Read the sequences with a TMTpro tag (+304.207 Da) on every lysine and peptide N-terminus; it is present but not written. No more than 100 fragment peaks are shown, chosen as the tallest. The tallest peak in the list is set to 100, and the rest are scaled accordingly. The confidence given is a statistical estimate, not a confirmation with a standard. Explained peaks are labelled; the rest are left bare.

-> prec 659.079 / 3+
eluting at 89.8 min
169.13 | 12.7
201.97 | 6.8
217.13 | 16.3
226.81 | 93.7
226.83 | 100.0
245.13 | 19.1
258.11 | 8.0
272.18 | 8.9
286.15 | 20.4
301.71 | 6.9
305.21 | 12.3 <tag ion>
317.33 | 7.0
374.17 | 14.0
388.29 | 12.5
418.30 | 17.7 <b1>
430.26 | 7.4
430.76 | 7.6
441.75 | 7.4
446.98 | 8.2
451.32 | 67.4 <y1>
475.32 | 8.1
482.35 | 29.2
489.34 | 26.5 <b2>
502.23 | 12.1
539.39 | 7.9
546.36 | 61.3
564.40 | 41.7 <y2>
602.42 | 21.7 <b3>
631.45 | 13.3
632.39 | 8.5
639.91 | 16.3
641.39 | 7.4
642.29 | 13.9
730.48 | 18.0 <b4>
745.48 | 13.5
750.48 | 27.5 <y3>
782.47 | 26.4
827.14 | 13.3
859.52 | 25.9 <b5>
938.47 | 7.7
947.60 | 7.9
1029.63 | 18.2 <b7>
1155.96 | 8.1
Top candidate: LALQELGPVWIK (very high, 99%)
Theoretical neutral mass: 1974.2163 Da; Matched intensity: 31%; Bond coverage: 9 of 11; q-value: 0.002; Stretches of unproven order: L6-G7, P8-V9

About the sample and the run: The protease used was trypsin. The mass spectrometer was Orbitrap Fusion Lumos.